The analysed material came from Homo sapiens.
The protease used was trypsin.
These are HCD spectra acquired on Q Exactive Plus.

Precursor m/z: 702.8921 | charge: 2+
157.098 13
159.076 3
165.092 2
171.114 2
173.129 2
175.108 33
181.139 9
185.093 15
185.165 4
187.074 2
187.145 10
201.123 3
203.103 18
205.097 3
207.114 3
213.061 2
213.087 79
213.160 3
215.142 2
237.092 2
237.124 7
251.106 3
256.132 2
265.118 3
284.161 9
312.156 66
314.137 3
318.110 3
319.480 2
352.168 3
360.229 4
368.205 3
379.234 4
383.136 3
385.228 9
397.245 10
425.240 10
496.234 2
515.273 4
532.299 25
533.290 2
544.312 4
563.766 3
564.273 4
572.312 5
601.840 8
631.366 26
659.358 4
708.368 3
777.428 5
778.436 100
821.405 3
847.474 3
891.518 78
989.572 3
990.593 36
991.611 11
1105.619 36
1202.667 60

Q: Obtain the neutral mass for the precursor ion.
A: Neutral mass: 1403.770 Da; formula: (m/z − 1.00728) × 2.

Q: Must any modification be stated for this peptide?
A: Yes. To report: a heavy SILAC label on R12.

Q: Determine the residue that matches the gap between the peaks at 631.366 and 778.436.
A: The spacing comes out at 147.070. That corresponds to phenylalanine (F), residue mass 147.068.

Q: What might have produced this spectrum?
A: TTPDVIFVFGFR[Label:13C(6)]
Certainty: good, 90%

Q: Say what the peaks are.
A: y(1) at 181.139; y(3) at 385.228; y(4) at 532.299; y(5) at 631.366; y(6) at 778.436; y(7) at 891.518; y(8) at 990.593; y(9) at 1105.619; y(10) at 1202.667; y(10)^2 at 601.840; b(2) at 203.103; y(3)-17 at 368.205; y(4)-17 at 515.273; y(9)-18^2 at 544.312; b(2)-18 at 185.093; a(2) at 175.108; internal VI-28 at 185.165; internal FG at 205.097; internal PD at 213.087; internal VI at 213.160; internal PDV at 312.156; internal TPD at 314.137; internal FGF at 352.168; internal VIF at 360.229; internal PDVI at 425.240; internal PDVIF at 572.312

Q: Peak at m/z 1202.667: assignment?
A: m/z 1202.667 is identified as y(10), representing the last 10 residues (PDVIFVFGFR), charge 1+.

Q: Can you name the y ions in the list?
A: y1, y3, y4, y5, y6, y7, y8, y9 and y10.

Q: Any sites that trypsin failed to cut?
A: None present.